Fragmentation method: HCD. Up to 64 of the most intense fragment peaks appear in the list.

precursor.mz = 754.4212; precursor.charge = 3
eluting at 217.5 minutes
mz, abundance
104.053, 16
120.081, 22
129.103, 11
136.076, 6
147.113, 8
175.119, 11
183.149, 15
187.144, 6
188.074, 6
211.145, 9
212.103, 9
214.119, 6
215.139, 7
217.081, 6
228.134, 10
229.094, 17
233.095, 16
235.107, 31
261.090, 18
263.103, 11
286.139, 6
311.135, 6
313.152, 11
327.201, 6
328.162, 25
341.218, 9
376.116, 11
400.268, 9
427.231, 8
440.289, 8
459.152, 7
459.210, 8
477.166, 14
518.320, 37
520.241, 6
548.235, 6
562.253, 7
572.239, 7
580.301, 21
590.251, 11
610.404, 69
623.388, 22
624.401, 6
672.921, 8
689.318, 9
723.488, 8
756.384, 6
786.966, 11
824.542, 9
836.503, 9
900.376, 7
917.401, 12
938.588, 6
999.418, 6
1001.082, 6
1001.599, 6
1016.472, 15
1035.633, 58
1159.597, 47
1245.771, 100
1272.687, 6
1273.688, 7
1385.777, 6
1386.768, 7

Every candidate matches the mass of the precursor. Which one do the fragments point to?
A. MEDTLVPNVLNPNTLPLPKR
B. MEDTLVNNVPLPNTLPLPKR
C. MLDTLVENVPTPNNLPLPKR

B

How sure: 0.90
Peak identities: 175.119 = y1, 400.268 = y3, 610.404 = y5, 723.488 = y6, 824.542 = y7, 938.588 = y8, 1035.633 = y9, 518.320 = y9(2+), 1245.771 = y11, 623.388 = y11(2+), 672.921 = y12(2+), 786.966 = y14(2+), 836.503 = y15(2+), 1001.082 = y18(2+), 261.090 = b2, 376.116 = b3, 477.166 = b4, 590.251 = b5, 689.318 = b6, 917.401 = b8, 1016.472 = b9, 459.152 = b4-18, 572.239 = b5-18, 900.376 = b8-17, 233.095 = a2, 562.253 = a5, 183.149 = internal PL-28, 187.144 = internal TL-28, 211.145 = internal PL, 212.103 = internal PN, 214.119 = internal VN, 215.139 = internal TL, 217.081 = internal DT, 229.094 = internal NN, 313.152 = internal PNT, 327.201 = internal LVN, 328.162 = internal VNN, 427.231 = internal VNNV, 459.210 = internal EDTL, 104.053 = imm M